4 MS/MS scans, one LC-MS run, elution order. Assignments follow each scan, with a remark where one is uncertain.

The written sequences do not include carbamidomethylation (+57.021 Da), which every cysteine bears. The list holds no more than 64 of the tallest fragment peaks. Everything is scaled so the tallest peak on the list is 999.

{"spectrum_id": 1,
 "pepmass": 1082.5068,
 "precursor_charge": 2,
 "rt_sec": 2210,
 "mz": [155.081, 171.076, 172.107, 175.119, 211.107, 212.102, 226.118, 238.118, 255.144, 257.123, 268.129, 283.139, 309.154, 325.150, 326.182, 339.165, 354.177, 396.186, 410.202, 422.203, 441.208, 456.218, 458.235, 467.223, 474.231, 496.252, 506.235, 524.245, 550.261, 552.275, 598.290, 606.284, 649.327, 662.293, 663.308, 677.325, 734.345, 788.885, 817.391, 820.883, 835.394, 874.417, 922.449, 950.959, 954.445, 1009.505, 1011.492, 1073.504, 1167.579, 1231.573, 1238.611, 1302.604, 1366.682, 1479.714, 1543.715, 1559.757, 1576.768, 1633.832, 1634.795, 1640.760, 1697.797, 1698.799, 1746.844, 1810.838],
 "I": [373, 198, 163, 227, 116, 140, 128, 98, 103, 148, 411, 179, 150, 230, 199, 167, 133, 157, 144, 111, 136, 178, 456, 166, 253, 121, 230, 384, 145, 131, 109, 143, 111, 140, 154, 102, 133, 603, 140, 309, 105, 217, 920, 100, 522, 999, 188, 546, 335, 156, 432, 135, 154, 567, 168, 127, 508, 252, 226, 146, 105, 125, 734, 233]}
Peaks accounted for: y1+ (175.119) | y4+ (458.235) | y6+ (662.293) | y10+ (1073.504) | y12+ (1231.573) | y13+ (1302.604) | y16+ (1543.715) | y17+ (1640.760) | y17++ (820.883) | y18+ (1697.797) | y19+ (1810.838) | y20++ (954.445) | b4+ (257.123) | b5+ (354.177) | b6+ (467.223) | b7+ (524.245) | b9+ (734.345) | b19+ (1559.757) | y4-NH3+ (441.208) | y6-CH4SO+ (598.290) | y10-CH4SO+ (1009.505) | y12-CH4SO+ (1167.579) | y13-CH4SO+ (1238.611) | y16-CH4SO+ (1479.714) | y17-CH4SO+ (1576.768) | y17-CH4SO++ (788.885) | y19-CH4SO+ (1746.844) | y20-CH4SO++ (922.449) | b7-H2O+ (506.235) | a3+ (172.107) | a5+ (326.182) | a7+ (496.252) | internal-AGP (226.118) | internal-GPP[+15.9949] (268.129) | internal-GPP[+15.9949]G (325.150) | internal-AGPP[+15.9949] (339.165) | internal-PP[+15.9949]GAA (410.202) | y18+ isotope (1698.799)
Likeliest peptide: GAAGPP[+15.9949]GPP[+15.9949]GAAGTP[+15.9949]GLQGM[+15.9949]PGER
Confidence in the match: tentative, 60%
Alternative assignments: GAAGPP[+15.9949]GPP[+15.9949]GAAGTP[+15.9949]GLQGMP[+15.9949]GER, doubtful, 15%
Same sequence; the site is what is uncertain.
Measured neutral mass: 2162.999 Da

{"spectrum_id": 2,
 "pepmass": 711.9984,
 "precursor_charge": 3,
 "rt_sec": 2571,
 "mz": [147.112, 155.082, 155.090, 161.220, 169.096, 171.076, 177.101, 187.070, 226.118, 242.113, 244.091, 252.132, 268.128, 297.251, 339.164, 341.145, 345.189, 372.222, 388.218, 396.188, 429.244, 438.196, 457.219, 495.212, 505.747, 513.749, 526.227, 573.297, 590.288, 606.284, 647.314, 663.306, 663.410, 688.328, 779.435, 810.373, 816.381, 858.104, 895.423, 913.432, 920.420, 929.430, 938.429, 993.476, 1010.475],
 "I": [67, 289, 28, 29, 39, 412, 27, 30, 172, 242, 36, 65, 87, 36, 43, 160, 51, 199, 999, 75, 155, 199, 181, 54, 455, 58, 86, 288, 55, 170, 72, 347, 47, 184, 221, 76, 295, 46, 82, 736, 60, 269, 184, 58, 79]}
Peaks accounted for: y1+ (147.112) | y4+ (388.218) | y6+ (573.297) | y7+ (688.328) | y9+ (816.381) | y10+ (913.432) | y10++ (457.219) | y11+ (1010.475) | y11++ (505.747) | b2+ (187.070) | b4+ (341.145) | b5+ (438.196) | y10-H2O+ (895.423) | y15-NH3++ (663.306) | internal-PG (155.082) | internal-P[+15.9949]G (171.076) | internal-AGP (226.118) | internal-QP[+15.9949] (242.113) | internal-GAD (244.091) | internal-PGP (252.132) | internal-GPP[+15.9949] (268.128)
Likeliest peptide: GEPGPP[+15.9949]GP[+15.9949]AGFAGPPGADGQP[+15.9949]GAK
Confidence in the match: doubtful, 20%
Alternative assignments: GEP[+15.9949]GPP[+15.9949]GPAGFAGPPGADGQP[+15.9949]GAK, doubtful, 5%; GEPGP[+15.9949]P[+15.9949]GPAGFAGPPGADGQP[+15.9949]GAK, doubtful, 5%
Same sequence; the site is what is uncertain.
Measured neutral mass: 2132.973 Da

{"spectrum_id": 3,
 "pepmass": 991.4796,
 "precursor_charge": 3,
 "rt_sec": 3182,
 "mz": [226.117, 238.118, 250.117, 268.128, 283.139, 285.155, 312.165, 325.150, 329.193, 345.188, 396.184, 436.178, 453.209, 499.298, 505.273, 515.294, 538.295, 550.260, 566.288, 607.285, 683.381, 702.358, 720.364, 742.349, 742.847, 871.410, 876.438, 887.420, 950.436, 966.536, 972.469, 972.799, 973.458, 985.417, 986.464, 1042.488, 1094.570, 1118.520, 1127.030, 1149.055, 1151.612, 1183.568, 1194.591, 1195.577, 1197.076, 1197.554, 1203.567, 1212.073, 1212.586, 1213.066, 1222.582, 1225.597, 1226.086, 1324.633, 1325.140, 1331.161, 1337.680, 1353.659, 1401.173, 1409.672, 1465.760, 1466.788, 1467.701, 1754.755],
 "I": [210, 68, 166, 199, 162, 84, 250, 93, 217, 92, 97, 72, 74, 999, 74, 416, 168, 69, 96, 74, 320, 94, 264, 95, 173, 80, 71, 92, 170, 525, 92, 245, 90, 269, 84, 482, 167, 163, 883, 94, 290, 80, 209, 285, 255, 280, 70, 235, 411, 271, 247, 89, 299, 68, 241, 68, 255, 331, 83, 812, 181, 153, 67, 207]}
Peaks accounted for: y3+ (329.193) | y5+ (499.298) | y11+ (1042.488) | y15++ (742.349) | y24++ (1127.030) | y25++ (1183.568) | y26++ (1212.073) | y28++ (1324.633) | y30++ (1409.672) | y31+++ (972.469) | b3+ (268.128) | b4+ (325.150) | b6+ (550.260) | b7+ (607.285) | b8+ (720.364) | y3-NH3+ (312.165) | y24-NH3++ (1118.520) | y26-NH3++ (1203.567) | y30-NH3++ (1401.173) | b3-H2O+ (250.117) | b8-H2O+ (702.358) | internal-PQ (226.117) | internal-GPQ (283.139) | internal-P[+15.9949]GPQ (396.184) | internal-P[+15.9949]GPQG (453.209) | y31+++ isotope (972.799)
Likeliest peptide: GPP[+15.9949]GPQGLP[+15.9949]GLAGTAGEP[+15.9949]GRDGNP[+15.9949]GSDGLPGR
Confidence in the match: doubtful, 30%
Alternative assignments: GPP[+15.9949]GPQGLP[+15.9949]GLAGTAGEPGRDGNP[+15.9949]GSDGLP[+15.9949]GR, doubtful, 5%
Same sequence; the site is what is uncertain.
Measured neutral mass: 2971.417 Da

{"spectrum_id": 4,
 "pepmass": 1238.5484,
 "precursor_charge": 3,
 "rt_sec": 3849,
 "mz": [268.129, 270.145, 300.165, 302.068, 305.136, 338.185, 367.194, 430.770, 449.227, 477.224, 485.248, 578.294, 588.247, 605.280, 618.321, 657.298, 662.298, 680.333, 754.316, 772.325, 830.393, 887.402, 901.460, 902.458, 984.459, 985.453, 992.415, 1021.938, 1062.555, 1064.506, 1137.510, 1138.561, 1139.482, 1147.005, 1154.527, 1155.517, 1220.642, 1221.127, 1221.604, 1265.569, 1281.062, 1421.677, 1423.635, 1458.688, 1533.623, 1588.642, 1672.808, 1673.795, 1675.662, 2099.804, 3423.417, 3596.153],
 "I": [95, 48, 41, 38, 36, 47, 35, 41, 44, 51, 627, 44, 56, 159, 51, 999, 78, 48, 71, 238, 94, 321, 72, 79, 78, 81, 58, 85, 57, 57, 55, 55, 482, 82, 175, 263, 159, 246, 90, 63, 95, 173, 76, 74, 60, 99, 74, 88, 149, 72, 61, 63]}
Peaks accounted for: y2+ (338.185) | y3+ (485.248) | y5+ (657.298) | y6+ (772.325) | y8+ (992.415) | y9+ (1139.482) | y14+ (1588.642) | y15+ (1675.662) | y22++ (1147.005) | b5+ (477.224) | b6+ (605.280) | b7+ (662.298) | b9+ (830.393) | b10+ (887.402) | b11+ (984.459) | b13+ (1154.527) | b16+ (1421.677) | b19+ (1672.808) | y6-H2O+ (754.316) | b6-NH3+ (588.247) | b13-NH3+ (1137.510) | a5+ (449.227) | internal-GPP[+15.9949] (268.129)
Likeliest peptide: GPQGHQGPAGPP[+15.9949]GPP[+15.9949]GPPGP[+15.9949]PGVSGGGYDFGYDGDFYR
Confidence in the match: doubtful, 15%
Alternative assignments: GPQGHQGPAGPP[+15.9949]GP[+15.9949]PGPPGPP[+15.9949]GVSGGGYDFGYDGDFYR, doubtful, 15%; GPQGHQGPAGPP[+15.9949]GP[+15.9949]PGPP[+15.9949]GPPGVSGGGYDFGYDGDFYR, doubtful, 5%
Same sequence; the site is what is uncertain.
Measured neutral mass: 3712.623 Da

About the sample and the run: The sample originates from Homo sapiens. Conditions of this sample: material: skin, forearm (sun-exposed); extract: insoluble ECM fraction (CNBr digest). The protease used was trypsin. Peptides were fragmented with HCD and the spectra were recorded on LTQ Orbitrap Velos.